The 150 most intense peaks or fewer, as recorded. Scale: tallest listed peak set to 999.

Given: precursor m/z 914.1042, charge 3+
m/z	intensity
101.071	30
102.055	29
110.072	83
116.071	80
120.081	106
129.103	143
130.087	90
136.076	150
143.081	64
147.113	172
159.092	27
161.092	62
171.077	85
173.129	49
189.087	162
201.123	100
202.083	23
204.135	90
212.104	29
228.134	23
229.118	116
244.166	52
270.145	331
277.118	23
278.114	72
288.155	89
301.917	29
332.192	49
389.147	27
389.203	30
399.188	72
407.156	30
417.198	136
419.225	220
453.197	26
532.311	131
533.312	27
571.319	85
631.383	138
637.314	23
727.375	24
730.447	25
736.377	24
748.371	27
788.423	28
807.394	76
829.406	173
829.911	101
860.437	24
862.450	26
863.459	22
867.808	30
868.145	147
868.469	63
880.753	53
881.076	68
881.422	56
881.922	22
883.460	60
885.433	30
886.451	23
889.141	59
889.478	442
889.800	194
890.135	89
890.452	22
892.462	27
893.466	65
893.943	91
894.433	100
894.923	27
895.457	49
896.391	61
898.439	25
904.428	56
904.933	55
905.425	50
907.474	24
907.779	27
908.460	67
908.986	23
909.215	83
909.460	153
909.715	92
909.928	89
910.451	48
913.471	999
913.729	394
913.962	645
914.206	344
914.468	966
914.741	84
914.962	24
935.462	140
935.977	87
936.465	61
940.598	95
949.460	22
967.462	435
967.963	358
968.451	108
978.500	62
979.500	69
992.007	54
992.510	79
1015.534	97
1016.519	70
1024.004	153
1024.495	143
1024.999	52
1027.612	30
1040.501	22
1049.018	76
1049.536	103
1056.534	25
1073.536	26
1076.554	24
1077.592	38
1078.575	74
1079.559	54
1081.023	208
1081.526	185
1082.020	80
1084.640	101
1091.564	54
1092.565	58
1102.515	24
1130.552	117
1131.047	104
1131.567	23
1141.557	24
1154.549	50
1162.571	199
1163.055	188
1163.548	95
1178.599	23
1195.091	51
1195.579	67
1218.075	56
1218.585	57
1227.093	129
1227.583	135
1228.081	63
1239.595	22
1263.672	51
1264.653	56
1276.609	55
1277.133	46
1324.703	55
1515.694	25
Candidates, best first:
1. STVEYNIFEGM(ox)ECHGSPLVVISQGK - 0.99
PTMs: oxidation on M11; Bonds covered: 19 of 24; Source protein: Dihydropyrimidinase-related protein 1 (Crmp1, P97427); Location: 427-451; Neutral mass: 2739.291 Da; Residues the ladder does not order: S1-T2, F8-E9, G10-M11, C13-H14, P17-L18
Marked peaks: 967.462 y18^2 | 967.963 y18^2 isotope | 270.145 b3-18 | 419.225 y4 | 1081.023 y20^2 | 1162.571 y21^2 | 1081.526 y20^2 isotope | 829.406 y16^2 | 147.113 y1 | 189.087 b2 | 1024.004 y19^2 | 136.076 imm Y | 129.103 y1-18 | 935.462 y18-64^2 | 631.383 y6 | 417.198 b4 | 532.311 y5 | 1227.093 y22^2 | 1130.552 y21-64^2 | 229.118 VE internal | 120.081 imm F | 1131.047 y21-64^2 isotope | 829.911 y16^2 isotope | 1084.640 y11 | 201.123 TV internal | 940.598 y9 | 130.087 y1-17 | 204.135 y2 | 288.155 b3 | 171.077 b2-18 | 110.072 imm H | 1082.020 y20^2 2nd isotope | 992.510 y19-64^2 isotope | 807.394 b7 | 278.114 YN internal | 399.188 b4-18 | 161.092 a2 | 1218.585 y22-18^2 isotope | 1218.075 y22-18^2 | 1276.609 y23^2 | 1324.703 y13 | 992.007 y19-64^2 | 173.129 TV-28 internal | 332.192 y3 | 1027.612 y10 | 101.071 imm Q | 407.156 EYN internal | 389.203 a4 | 102.055 imm E | 389.147 EYN-18 internal | 533.312 y5 isotope | 730.447 y7 | 727.375 y14^2 | 277.118 FE internal | 228.134 NI internal

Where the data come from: Biological source: Mus musculus. Experimental condition: strain: C57BL/10J; extract: SDS lysate, MED FASP LysC and trypsin digest. Enzyme used for proteolysis: trypsin. These are HCD spectra acquired on Q Exactive HF.